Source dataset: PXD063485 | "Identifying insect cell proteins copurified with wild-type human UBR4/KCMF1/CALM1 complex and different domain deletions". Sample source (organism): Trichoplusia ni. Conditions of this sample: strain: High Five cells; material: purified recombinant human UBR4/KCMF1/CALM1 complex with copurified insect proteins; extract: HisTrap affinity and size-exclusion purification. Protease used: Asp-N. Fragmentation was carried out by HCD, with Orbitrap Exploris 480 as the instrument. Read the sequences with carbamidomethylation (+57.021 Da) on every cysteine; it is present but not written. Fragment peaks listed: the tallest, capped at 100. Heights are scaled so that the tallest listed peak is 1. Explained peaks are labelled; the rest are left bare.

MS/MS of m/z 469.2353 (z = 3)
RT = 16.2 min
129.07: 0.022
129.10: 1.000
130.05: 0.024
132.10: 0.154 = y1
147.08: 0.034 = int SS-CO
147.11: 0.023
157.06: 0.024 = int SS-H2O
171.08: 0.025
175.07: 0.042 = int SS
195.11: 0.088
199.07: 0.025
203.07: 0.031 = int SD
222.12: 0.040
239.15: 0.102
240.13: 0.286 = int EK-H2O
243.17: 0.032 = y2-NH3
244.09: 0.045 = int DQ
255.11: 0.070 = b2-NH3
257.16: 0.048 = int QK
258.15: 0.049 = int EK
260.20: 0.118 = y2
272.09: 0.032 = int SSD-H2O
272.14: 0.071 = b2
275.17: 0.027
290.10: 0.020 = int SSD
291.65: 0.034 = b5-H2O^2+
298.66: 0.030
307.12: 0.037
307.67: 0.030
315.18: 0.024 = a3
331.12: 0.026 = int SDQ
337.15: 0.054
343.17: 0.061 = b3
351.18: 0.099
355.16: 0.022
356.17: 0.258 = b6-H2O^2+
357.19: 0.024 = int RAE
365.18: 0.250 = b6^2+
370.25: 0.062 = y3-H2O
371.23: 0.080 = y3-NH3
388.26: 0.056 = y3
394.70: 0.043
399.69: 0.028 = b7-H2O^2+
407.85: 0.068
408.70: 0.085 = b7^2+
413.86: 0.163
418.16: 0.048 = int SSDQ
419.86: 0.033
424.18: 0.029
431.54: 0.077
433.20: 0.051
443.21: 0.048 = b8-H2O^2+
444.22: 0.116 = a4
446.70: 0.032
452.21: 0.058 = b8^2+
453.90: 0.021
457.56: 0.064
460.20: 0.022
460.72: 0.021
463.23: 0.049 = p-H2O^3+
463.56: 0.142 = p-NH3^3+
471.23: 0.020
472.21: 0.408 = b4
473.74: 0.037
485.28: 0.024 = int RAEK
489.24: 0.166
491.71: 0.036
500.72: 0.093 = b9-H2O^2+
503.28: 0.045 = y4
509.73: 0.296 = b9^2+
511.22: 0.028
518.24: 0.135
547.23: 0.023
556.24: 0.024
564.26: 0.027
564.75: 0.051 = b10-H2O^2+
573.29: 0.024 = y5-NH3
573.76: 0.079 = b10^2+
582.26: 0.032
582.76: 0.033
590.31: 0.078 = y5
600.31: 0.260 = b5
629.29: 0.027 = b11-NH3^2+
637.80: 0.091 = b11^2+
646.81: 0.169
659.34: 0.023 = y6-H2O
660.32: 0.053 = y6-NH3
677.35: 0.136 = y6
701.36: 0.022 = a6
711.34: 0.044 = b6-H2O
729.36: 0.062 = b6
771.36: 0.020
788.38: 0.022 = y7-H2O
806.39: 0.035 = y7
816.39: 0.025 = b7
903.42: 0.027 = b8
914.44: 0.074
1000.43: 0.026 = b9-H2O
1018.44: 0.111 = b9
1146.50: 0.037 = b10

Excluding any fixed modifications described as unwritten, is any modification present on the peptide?
No, nothing to report.

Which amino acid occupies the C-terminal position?
L/I, leucine or isoleucine.

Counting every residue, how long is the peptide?
The peptide has 12 residues.

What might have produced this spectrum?
DRAEKESSDQKL (prob. 0.99)